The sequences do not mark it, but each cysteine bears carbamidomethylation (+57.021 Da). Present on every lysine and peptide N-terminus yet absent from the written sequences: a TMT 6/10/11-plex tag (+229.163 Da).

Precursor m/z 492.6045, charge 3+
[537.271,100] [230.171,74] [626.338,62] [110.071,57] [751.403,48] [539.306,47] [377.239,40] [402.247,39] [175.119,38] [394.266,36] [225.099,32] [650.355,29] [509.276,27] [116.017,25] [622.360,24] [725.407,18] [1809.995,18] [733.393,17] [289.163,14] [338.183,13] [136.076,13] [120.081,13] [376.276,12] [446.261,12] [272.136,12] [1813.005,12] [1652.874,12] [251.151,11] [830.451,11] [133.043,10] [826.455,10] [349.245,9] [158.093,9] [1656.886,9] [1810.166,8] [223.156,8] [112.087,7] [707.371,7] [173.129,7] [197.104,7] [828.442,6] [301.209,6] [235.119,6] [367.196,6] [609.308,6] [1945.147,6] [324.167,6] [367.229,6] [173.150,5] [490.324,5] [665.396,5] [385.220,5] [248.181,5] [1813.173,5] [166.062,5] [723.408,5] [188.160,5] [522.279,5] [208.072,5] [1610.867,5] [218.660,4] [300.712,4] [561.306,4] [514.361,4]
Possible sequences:
- FCITVSHLNR (0.99)
Mods: only the fixed ones; Molecular formula: C62[13C]4H107N18[15N]O17S; Calculated monoisotopic mass: 1474.7918 Da; Mass error: -0.1 ppm; Protein's organism: Homo sapiens; Stretches of unproven order: none
Peak assignments:
537.27  b2
230.17  intact tag
626.34  y5
110.07  imm. H
751.40  b4
539.31  y4
377.24  b1
402.25  y3
175.12  y1
225.10  int. SH
650.36  b3
509.28  a2
622.36  a3
725.41  y6
733.39  b4-H2O
289.16  y2
338.18  int. SHL
120.08  imm. F
272.14  y2-NH3
251.15  int. HL
133.04  imm. C(cam)
826.46  y7
349.25  a1
158.09  y1-NH3
223.16  int. HL-CO
112.09  imm. R-NH3
197.10  int. SH-CO
367.20  y9^3+
609.31  y5-NH3
324.17  int. VSH
385.22  y3-NH3
723.41  a4
522.28  y4-NH3

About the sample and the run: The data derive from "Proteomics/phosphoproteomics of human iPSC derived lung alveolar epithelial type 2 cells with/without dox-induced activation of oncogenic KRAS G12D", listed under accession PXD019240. Sample species: Homo sapiens. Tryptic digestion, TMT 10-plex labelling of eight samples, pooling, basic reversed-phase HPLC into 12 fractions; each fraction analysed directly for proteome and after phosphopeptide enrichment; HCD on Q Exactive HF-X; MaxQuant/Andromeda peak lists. Recorded for this sample: strain: iPSC line with NKX2-1 GFP and SFTPC tdTomato reporters; material: iPSC-derived alveolar epithelial type 2 cells; genotype: doxycycline-inducible KRAS G12D in AAVS1; extract: whole proteome; tmt mix: doxycycline vs vehicle. The protein sample was treated with trypsin for digestion. MS instrument: Q Exactive HF-X. Fragments with a clear isotope pattern were recalculated as singly charged ions.